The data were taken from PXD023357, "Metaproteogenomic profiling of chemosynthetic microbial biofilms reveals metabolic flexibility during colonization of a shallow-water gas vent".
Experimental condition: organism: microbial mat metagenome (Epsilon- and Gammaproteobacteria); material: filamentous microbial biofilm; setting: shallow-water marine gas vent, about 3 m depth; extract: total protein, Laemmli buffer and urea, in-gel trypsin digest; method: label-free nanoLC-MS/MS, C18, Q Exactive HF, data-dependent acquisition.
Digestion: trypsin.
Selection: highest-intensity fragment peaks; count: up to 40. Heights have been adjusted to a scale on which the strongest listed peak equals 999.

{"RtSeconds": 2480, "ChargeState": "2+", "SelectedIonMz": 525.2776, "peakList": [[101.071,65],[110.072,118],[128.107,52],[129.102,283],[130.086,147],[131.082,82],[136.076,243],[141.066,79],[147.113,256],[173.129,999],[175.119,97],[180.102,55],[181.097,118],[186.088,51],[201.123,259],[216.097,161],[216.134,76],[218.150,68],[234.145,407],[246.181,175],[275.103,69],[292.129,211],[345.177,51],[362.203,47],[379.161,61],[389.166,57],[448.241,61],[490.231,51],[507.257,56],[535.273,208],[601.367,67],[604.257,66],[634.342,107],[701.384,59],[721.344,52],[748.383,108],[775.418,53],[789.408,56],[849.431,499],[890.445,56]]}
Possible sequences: {"TVTNVSSDVK": 0.99}
Elemental formula: C43H76N12O18; Calculated mass: 1048.5401 Da; Intensity explained: 57%; Backbone bonds with an ion: 7 of 9; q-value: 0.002; Neutral mass: 1048.541 Da; Residues the ladder does not order: T1-V2, S7-D8
Peak labels:
* 147.113 = y1 +K
* 246.181 = y2 +V
* 448.241 = y4 +SD
* 535.273 = y5 +S
* 634.342 = y6 +V
* 748.383 = y7 +N
* 849.431 = y8 +T
* 201.123 = b2 +TV
* 129.102 = y1-H2O
* 130.086 = y1-NH3
* 173.129 = a2
* 216.097 = int(TN)
* 389.166 = int(VSSD)